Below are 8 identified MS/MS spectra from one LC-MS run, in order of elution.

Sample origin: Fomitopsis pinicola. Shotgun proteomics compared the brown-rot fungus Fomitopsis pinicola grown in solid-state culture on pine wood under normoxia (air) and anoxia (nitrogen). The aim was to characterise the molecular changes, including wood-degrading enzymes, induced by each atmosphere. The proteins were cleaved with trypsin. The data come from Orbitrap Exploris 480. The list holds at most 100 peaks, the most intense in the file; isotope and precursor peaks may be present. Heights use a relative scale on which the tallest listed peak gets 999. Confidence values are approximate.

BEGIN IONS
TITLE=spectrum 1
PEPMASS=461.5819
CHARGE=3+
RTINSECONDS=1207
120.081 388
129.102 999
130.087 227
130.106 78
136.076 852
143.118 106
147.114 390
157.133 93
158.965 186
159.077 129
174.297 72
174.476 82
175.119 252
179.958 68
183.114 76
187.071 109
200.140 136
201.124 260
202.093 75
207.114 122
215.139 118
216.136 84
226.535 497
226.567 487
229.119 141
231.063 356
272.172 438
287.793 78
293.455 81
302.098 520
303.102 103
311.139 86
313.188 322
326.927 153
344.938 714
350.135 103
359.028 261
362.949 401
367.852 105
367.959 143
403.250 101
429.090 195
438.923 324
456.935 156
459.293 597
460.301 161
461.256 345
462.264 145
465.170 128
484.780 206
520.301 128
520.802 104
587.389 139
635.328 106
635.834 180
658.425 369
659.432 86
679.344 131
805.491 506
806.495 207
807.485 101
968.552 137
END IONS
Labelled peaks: y1+ at 147.114; y4+ at 459.293; y5+ at 587.389; y6+ at 658.425; y7+ at 805.491; y7++ at 403.250; y8+ at 968.552; y8++ at 484.780; y9++ at 520.301; y11++ at 635.328; b2+ at 229.119; y1-H2O+ at 129.102; y1-NH3+ at 130.087; a2+ at 201.124; int. DDA at 302.098; int. KPS at 313.188; int. DAY at 350.135; imm F at 120.081; imm Y at 136.076; y1-H2O+ M+1 at 130.106; int. DDA M+1 at 303.102; y4+ M+1 at 460.301; y9++ M+1 at 520.802; y6+ M+1 at 659.432; y7+ M+1 at 806.495
Top candidate: IDDAYFAKPSKK (99%)

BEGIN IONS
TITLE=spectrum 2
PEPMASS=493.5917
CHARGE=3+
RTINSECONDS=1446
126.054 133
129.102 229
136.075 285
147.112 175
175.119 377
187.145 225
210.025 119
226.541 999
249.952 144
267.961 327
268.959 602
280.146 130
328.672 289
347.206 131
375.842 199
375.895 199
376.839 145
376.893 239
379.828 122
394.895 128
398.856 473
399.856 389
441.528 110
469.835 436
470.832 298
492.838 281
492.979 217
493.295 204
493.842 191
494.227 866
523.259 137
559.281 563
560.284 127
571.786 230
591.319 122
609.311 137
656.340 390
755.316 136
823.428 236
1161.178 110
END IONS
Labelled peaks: y1+ at 175.119; y3+ at 347.206; y5+ at 559.281; y5++ at 280.146; y6+ at 656.340; y6++ at 328.672; b8+ at 823.428; b6-H2O+ at 591.319; a2+ at 187.145; y5+ M+1 at 560.284
Top candidate: TIGHTVVDPPDTAR (90%)

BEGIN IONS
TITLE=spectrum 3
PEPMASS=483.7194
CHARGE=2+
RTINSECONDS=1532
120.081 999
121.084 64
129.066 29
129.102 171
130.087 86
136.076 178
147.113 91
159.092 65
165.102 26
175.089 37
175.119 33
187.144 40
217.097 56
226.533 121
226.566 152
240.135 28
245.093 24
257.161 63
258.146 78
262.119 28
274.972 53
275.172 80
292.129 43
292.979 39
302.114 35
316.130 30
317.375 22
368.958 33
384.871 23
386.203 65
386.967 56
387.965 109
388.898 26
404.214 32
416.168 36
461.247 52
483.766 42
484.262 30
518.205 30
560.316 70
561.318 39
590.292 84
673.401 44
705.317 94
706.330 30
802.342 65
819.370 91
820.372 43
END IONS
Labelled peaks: y1+ at 147.113; y2+ at 275.172; y3+ at 404.214; y4+ at 590.292; y5+ at 705.317; y6+ at 819.370; b2+ at 262.119; y1-H2O+ at 129.102; y1-NH3+ at 130.087; y2-H2O+ at 257.161; y2-NH3+ at 258.146; y3-H2O+ at 386.203; y6-NH3+ at 802.342; b2-NH3+ at 245.093; int. DW at 302.114; int. WE at 316.130; imm F at 120.081; imm W at 159.092; imm F M+1 at 121.084; y6+ M+1 at 820.372
Top candidate: FNDWEQK (99%)
Further peaks fit a co-eluting peptide: GAYLVNTAR/2 at m/z 482.76, with b2+ at 129.066; y1+ at 175.119; b3+ at 292.129; y4+ at 461.247; y5+ at 560.316; y6+ at 673.401

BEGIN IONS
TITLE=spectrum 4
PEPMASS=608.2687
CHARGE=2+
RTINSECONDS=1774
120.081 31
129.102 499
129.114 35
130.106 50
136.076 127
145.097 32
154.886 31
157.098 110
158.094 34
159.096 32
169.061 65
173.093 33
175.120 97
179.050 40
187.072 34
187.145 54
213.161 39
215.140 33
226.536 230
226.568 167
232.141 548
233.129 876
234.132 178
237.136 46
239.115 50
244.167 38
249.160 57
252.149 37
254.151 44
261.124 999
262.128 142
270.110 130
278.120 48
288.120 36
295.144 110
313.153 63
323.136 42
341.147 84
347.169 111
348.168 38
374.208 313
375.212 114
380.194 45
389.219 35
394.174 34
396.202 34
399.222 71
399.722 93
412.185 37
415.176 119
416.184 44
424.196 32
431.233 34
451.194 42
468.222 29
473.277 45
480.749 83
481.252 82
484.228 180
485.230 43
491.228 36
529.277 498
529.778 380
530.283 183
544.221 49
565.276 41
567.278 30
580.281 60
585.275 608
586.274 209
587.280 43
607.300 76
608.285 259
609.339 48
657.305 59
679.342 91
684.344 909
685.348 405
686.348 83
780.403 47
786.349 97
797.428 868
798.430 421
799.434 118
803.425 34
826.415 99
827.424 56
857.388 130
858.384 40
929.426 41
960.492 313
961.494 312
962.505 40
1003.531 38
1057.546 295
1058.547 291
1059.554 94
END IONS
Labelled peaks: y1+ at 179.050; y2+ at 278.120; y3+ at 415.176; y4+ at 544.221; y5+ at 657.305; y6+ at 786.349; y7+ at 857.388; b2+ at 187.072; b3+ at 288.120; b2-H2O+ at 169.061; b3-H2O+ at 270.110; b4-H2O+ at 341.147; b5-H2O+ at 412.185; y7+ M+1 at 858.384
Top candidate: EGTAAEIEHVC[Carbamidomethyl] (90%)

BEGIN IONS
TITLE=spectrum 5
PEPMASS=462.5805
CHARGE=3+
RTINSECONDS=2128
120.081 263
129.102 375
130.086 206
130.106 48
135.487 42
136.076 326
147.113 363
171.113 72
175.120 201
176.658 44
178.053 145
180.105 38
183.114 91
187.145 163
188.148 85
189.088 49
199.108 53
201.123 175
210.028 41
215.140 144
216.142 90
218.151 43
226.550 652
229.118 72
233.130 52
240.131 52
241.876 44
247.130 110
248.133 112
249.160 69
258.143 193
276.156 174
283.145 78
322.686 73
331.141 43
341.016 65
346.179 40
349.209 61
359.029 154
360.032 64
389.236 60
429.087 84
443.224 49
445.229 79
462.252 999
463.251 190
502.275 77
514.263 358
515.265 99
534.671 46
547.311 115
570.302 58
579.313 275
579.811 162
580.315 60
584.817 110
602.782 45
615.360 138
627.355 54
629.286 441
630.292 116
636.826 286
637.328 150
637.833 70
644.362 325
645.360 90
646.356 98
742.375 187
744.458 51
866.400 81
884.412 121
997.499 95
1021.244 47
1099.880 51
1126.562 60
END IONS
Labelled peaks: y1+ at 147.113; y2+ at 276.156; y3+ at 389.236; y5+ at 547.311; y6+ at 644.362; y6++ at 322.686; y10++ at 579.313; y11++ at 636.826; b2+ at 229.118; b6+ at 742.375; b9+ at 997.499; y1-H2O+ at 129.102; y1-NH3+ at 130.086; y2-H2O+ at 258.143; y10-H2O++ at 570.302; a2+ at 201.123; int. DLRE at 514.263; y1-H2O+ M+1 at 130.106; int. DLRE M+1 at 515.265; y10++ M+1 at 579.811; y10++ M+2 at 580.315; y11++ M+1 at 637.328; y11++ M+2 at 637.833; y6+ M+1 at 645.360
Top candidate: LDLREDPGTIEK (99%)

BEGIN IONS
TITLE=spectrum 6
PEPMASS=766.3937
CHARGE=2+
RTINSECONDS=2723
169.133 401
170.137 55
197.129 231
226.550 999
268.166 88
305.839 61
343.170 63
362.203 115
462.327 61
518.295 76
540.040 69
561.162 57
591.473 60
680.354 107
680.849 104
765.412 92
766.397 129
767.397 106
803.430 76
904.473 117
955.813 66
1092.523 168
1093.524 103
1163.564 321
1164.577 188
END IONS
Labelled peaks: y4+ at 362.203; y6+ at 518.295; y9+ at 803.430; y10+ at 904.473; y12+ at 1092.523; y13+ at 1163.564; y15++ at 680.354; precursor++ at 766.397; int. APV at 268.166; y12+ M+1 at 1093.524; y13+ M+1 at 1164.577
Top candidate: TAPVAGMTAVDGVSAGK (90%)

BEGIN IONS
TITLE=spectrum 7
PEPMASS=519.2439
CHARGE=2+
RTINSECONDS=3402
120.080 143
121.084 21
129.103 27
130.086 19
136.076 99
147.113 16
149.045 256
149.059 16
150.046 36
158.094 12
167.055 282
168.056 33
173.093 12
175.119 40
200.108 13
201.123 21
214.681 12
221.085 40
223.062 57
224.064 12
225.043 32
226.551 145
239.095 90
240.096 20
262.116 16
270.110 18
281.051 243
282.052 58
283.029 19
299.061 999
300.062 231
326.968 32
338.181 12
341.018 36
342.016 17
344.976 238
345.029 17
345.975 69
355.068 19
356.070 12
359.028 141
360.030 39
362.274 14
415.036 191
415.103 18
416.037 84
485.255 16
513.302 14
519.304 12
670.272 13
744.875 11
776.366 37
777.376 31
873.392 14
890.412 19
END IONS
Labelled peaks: y1+ at 175.119; y2+ at 338.181; y3+ at 485.255; y6+ at 776.366; y7+ at 890.412; b2+ at 262.116; y1-NH3+ at 158.094; y7-NH3+ at 873.392; imm F at 120.080; imm Y at 136.076; imm F M+1 at 121.084; y6+ M+1 at 777.376
Top candidate: FNSGFFYR (90%)

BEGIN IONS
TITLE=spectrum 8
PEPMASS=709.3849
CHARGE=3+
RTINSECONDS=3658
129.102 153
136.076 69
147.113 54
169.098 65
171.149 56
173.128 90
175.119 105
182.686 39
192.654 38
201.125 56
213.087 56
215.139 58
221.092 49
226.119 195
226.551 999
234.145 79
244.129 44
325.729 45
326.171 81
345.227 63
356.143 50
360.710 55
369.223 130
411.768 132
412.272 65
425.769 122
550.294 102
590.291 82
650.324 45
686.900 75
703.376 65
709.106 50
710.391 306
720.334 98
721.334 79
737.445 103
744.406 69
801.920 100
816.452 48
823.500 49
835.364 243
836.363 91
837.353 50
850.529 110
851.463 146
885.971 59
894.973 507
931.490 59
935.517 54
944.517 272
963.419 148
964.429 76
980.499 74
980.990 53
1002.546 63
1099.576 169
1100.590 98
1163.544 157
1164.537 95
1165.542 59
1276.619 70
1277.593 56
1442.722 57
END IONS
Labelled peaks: y1+ at 175.119; y3+ at 345.227; y6+ at 720.334; y7+ at 835.364; y8+ at 963.419; y10+ at 1163.544; y11+ at 1276.619; b6+ at 737.445; b6++ at 369.223; b7+ at 850.529; b7++ at 425.769; b6-NH3++ at 360.710; precursor-H2O+++ at 703.376; y6+ M+1 at 721.334; y7+ M+1 at 836.363; y8+ M+1 at 964.429
Top candidate: KRPINQILSLQDMEDVAR (90%)